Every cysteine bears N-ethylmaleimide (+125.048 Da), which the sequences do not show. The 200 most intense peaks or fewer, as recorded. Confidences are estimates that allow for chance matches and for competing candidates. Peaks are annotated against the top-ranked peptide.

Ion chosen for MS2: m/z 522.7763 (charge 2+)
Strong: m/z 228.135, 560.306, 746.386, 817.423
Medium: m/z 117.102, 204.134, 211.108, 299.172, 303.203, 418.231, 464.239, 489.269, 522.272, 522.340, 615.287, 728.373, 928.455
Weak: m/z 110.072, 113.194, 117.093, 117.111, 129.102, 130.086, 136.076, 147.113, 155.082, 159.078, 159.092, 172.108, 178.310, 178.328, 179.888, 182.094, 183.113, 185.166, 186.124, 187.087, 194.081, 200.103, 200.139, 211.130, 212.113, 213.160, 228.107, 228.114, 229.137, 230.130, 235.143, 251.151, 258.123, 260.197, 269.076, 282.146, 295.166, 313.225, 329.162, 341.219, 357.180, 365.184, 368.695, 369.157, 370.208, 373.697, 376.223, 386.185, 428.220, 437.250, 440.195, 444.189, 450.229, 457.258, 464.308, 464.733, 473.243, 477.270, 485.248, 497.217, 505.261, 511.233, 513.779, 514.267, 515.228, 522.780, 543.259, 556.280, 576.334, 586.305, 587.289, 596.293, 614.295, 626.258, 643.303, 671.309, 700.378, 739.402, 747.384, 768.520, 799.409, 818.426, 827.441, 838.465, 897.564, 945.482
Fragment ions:
ion	m/z
y1-18	129.102
y1-17	130.086
y1	147.113
imm. W	159.092
QA-28 internal	172.108
y2-18	186.124
QA internal	200.103
a2	200.139
y2	204.134
b2-17	211.108
b2-17 M+1	212.113
b2	228.135
b2 M+1	229.137
AW-28 internal	230.130
AW internal	258.123
b3-17	282.146
b3	299.172
y3	303.203
AWA internal	329.162
AADV internal	357.180
y7-17^2	365.184
y7^2	373.697
QAW internal	386.185
y4	418.231
WAAD internal	444.189
a4	457.258
y9-18^2	464.239
y9-17^2	464.733
y9^2	473.243
b4	485.248
y5	489.269
parent-18^2	513.779
parent-17^2	514.267
parent^2	522.780
y6	560.306
y7-18	728.373
y7	746.386
y7 M+1	747.384
y8-18	799.409
y8	817.423
y8 M+1	818.426
y9-17	928.455
y9	945.482
Match: VQAWAADVGK
Est. probability: 0.99
Mods: none; Mass error: -1.9 ppm; Intensity explained: 75%; Measured neutral mass: 1043.538 Da; Residues whose order the peaks leave open: none

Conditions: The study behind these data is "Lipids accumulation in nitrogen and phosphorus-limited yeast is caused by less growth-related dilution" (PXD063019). Species listed for the study: Yarrowia lipolytica and Rhodotorula toruloides. Experimental condition: strain: IFO0880; material: cells; method: label-free data-dependent acquisition, Orbitrap Fusion Lumos. Digestion protease: trypsin. Fragmentation method: HCD.